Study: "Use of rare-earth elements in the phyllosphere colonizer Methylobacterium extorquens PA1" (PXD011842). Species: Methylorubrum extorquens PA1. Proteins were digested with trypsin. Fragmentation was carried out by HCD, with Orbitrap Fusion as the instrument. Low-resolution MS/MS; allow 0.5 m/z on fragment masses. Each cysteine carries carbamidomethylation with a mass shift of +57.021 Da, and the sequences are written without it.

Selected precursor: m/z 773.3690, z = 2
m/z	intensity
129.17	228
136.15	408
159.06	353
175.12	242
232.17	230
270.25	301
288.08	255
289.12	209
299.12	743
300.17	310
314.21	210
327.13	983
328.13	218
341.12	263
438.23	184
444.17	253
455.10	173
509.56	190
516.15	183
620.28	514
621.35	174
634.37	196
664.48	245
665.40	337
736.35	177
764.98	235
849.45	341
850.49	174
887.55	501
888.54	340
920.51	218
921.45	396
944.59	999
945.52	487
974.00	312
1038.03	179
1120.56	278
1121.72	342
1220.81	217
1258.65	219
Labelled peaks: 175.12 y1 | 620.28 y6 | 887.55 y9 | 444.17 y9²⁺ | 944.59 y10 | 1258.65 y13 | 288.08 b2 | 270.25 b2-H2O | 341.12 b3-H2O | 621.35 y6 iso1 | 888.54 y9 iso1 | 945.52 y10 iso1
Likeliest peptide: WTADQGPAVESASAR [probable]
Chemical formula: C65H100N20O24
Calculated monoisotopic mass: 1544.7219 Da
Mass error: +1.0 ppm
Bond coverage: 5 of 14
Order taken from the database: W1-T2, A3-Q5, P7-V9, E10-A14